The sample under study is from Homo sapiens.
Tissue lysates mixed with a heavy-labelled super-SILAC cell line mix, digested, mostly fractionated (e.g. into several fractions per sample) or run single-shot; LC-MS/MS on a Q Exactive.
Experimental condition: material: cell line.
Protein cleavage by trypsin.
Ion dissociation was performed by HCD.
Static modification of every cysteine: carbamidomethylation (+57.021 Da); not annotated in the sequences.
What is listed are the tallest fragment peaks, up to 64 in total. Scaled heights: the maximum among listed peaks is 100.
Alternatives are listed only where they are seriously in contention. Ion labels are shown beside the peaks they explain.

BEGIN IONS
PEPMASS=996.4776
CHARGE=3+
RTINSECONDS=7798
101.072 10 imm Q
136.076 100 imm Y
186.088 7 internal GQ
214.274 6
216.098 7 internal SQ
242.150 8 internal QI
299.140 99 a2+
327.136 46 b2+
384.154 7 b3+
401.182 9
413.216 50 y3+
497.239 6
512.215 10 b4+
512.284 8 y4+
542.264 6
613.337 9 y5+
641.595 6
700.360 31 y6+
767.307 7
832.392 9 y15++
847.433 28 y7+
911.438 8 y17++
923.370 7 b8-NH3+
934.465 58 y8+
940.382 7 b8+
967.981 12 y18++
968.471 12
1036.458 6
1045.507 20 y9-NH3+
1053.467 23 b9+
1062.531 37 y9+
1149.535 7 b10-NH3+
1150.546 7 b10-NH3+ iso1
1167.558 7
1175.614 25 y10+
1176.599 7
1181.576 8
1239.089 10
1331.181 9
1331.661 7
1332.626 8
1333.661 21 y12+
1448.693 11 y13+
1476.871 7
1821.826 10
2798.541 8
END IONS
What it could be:
#1 YYGQN(deam)GQQILSASQDGTLQSFSTVHEK	tentative, 45%
#2 YYGQNGQ(deam)QILSASQDGTLQSFSTVHEK	doubtful, 25%
#3 YYGQNGQQ(deam)ILSASQDGTLQSFSTVHEK	doubtful, 25%
Positional isomers that this scan does not fully resolve.
Protein match: WD repeat-containing protein 36 (WDR36, Q8NI36)